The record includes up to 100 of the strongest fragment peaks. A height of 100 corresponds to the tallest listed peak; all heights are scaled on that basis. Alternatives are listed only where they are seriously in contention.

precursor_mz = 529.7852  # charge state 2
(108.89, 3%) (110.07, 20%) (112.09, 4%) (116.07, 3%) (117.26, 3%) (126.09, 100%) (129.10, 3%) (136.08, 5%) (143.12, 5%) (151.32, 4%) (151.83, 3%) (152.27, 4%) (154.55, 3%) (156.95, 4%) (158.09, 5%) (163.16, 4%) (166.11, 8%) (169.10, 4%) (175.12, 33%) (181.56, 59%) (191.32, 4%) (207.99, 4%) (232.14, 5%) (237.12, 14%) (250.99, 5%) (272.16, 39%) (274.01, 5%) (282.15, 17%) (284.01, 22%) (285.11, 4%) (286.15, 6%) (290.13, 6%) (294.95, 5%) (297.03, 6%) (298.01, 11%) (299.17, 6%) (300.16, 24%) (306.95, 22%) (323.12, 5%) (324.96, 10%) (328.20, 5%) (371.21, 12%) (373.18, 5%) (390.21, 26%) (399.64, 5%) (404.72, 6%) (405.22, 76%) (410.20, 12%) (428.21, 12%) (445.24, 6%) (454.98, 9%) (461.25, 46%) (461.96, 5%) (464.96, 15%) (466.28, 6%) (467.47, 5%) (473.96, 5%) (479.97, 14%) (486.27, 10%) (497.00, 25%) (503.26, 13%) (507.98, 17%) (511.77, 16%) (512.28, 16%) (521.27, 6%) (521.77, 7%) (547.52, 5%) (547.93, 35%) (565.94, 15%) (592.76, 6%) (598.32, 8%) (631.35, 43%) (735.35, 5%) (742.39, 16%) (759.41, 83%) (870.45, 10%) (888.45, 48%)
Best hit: K[Acetyl]EQK[Acetyl]ASQR
Confidence in the match: 0.90
Molecular formula: C43H75N15O16
Theoretical neutral mass: 1057.5516 Da
Error: +4.0 ppm
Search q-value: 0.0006
Order not fixed by the main ion series: S6-Q7
Annotation:
112.09 → imm. R-NH3
126.09 → imm. K(ac)-NH3
143.12 → a1
158.09 → y1-NH3
175.12 → y1
272.16 → a2
282.15 → b2-H2O
286.15 → y2-NH3
300.16 → b2
371.21 → y6-H2O++
373.18 → y3-NH3
390.21 → y3
410.20 → b3-H2O
428.21 → b3
461.25 → y4
521.27 → precursor-NH3++
521.77 → precursor-NH3++ isotope
598.32 → b4
631.35 → y5
742.39 → y6-NH3
759.41 → y6
870.45 → y7-H2O
888.45 → y7

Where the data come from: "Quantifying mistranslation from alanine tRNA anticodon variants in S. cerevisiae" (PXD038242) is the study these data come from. The sample was taken from Saccharomyces cerevisiae. Proteins were cut into peptides with trypsin. The fragmentation method was HCD, and the measurements were made on Orbitrap Eclipse.